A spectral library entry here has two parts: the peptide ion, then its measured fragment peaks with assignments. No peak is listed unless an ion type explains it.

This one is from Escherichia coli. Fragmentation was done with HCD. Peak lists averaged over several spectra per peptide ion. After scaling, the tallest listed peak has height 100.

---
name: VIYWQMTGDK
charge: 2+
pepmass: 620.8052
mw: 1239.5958
mz_values: [101.072, 129.103, 130.087, 136.076, 147.113, 159.092, 185.165, 213.160, 420.210, 551.255, 662.282, 679.309, 865.386, 1028.453]
intensity_values: [11, 100, 11, 62, 19, 13, 96, 43, 17, 18, 17, 18, 21, 35]
ann: ["Imm-Q", "y1-H2O", "y1-NH3", "Imm-Y", "y1", "Imm-W", "a2", "b2", "y4", "y5", "y6-NH3", "y6", "y7", "y8"]
Match probability: 0.99